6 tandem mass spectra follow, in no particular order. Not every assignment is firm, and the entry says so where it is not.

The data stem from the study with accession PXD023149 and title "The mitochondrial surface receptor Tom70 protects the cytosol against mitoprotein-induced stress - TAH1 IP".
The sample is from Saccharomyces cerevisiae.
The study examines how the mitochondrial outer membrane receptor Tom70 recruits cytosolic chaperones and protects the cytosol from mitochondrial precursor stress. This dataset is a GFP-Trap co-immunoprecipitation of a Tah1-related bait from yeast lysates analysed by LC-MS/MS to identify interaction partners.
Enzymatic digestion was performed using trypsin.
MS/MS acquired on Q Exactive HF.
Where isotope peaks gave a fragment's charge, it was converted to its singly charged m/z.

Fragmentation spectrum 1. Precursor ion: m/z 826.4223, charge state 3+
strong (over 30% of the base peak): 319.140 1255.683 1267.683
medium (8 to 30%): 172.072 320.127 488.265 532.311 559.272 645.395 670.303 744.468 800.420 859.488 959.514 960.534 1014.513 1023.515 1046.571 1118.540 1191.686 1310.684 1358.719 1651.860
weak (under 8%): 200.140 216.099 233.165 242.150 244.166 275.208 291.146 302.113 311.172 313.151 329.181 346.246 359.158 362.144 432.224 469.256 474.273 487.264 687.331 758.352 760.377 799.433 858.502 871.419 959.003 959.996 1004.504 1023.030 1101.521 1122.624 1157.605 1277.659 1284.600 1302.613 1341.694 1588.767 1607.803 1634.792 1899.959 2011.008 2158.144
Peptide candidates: {"NGFIQ[+0.9840]SLKDDPSQSTNVLGEAKK": "80%", "NGFIQSLKDDPSQSTNVLGEAKK as its M+1 isotope": "20%"}
Interpreted peaks (first sequence):
319.140,b3
1358.719,y13
1046.571,y10
645.395,y6
532.311,y5
172.072,b2
1014.513,y19-H2O^2+
744.468,y7
1023.515,y19^2+
302.113,b3-NH3
1157.605,y11-NH3
346.246,y3
858.502,y8
1004.504,b9
432.224,b4
291.146,a3
1101.521,b10-H2O
359.158,internal-KDD
959.003,y18^2+
1588.767,y15
329.181,internal-EAK
313.151,internal-PSQ
275.208,y2
1899.959,y18-NH3
1341.694,y13-NH3
311.172,internal-EAK-H2O

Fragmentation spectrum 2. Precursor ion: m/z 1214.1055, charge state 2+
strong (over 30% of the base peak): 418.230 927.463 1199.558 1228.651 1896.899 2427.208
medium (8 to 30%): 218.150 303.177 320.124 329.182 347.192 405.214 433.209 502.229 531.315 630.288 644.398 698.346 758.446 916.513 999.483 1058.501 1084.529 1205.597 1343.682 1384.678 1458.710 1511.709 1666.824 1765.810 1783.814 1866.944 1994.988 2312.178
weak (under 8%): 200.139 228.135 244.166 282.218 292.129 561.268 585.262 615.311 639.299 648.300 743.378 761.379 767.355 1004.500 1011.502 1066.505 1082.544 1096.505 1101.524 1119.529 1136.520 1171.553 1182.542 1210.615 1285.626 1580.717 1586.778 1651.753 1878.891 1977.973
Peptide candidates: {"NGFIQSLKDDPSVSKEILAEAK and a calcium ion in place of two protons (+37.947 Da), position not fixed by the fragments": "40%"}
Interpreted peaks:
2427.208,precursor
1896.899,b17
418.230,y4
531.315,y5
218.150,y2
329.182,y3-H2O
1783.814,b16
347.192,y3
1205.597,precursor-NH3^2+
630.288,b6-NH3
644.398,y6
1384.678,b13-NH3
1765.810,b16-H2O
1878.891,b17-H2O
200.139,y2-H2O
1977.973,y18-H2O
743.378,b7-NH3
1101.524,b10-NH3

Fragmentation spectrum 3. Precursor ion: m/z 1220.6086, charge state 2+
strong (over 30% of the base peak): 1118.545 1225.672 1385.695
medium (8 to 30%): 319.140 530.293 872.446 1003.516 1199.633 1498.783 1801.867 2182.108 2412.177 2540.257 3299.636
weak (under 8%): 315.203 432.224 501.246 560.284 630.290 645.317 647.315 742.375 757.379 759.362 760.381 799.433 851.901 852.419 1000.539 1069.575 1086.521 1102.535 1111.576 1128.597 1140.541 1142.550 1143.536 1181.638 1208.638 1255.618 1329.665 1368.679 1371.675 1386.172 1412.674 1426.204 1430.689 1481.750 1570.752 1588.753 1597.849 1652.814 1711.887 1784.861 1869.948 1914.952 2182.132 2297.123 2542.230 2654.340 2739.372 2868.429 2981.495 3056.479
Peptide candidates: none found

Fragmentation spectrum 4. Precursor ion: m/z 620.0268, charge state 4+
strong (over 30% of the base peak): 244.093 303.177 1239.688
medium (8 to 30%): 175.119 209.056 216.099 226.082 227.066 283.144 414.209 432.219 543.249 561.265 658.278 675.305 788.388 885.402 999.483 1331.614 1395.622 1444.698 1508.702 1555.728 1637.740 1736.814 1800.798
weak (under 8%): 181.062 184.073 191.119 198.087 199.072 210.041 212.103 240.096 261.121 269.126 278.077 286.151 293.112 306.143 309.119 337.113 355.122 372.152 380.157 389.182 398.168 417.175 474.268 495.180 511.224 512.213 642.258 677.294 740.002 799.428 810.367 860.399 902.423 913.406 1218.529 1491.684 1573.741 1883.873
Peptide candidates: not identified

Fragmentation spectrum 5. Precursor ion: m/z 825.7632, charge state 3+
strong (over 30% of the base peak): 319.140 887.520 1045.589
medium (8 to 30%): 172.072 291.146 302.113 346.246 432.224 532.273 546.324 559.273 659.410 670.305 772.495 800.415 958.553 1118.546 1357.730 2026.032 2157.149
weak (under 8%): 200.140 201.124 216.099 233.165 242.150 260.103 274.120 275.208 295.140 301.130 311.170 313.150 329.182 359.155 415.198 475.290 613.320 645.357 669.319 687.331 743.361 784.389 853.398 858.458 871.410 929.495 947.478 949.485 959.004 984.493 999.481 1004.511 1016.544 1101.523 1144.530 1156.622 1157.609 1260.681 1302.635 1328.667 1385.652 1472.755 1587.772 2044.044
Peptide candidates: {"NGFIQSLKDDPSQSAN[+0.9840]LLAEAKK": "99%"}
Interpreted peaks:
319.140,b3
887.520,y8
1045.589,y10
772.495,y7
1357.730,y13
172.072,b2
1118.546,b10
958.553,y9
2026.032,y19-H2O
659.410,y6
546.324,y5
432.224,b4
2157.149,y20
302.113,b3-NH3
291.146,a3
346.246,y3
329.182,internal-IQS
275.208,y2
1587.772,y15
2044.044,y19
475.290,y4
1101.523,b10-NH3
200.140,internal-AK
242.150,internal-IQ
301.130,b3-H2O
1260.681,y12
1156.622,y11-NH3
1302.635,b12
313.150,internal-PSQ
1472.755,y14
311.170,internal-IQS-H2O
359.155,internal-KDD
201.124,internal-SL
216.099,internal-QS
949.485,y18-H2O^2+
295.140,internal-PSQ-H2O
415.198,b4-NH3

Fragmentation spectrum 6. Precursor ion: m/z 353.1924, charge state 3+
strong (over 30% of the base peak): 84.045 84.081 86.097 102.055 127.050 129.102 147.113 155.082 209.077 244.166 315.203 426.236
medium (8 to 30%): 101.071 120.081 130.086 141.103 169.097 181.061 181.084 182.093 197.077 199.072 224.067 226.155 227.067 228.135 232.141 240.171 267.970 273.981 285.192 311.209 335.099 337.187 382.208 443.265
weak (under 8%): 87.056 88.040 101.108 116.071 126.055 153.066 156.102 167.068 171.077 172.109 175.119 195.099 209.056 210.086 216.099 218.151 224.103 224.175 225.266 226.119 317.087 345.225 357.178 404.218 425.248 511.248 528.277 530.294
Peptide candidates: {"[+43.0058]-KLNESQAPK": "85%", "K[+43.0058]LNESQAPK": "5%"}
Interpreted peaks (first sequence):
129.102,y1-H2O
244.166,y2
84.081,immonium K-NH3
84.045,immonium E-H2O
86.097,immonium L/I
147.113,y1
315.203,y3
426.236,y4-NH3
102.055,immonium E
226.155,y2-H2O
382.208,b3-NH3
130.086,y1-NH3
101.071,immonium Q
285.192,b2
443.265,y4
530.294,y5
87.056,immonium N
357.178,internal-LNE
101.108,immonium K
172.109,b1
425.248,y4-H2O
528.277,b4
511.248,b4-NH3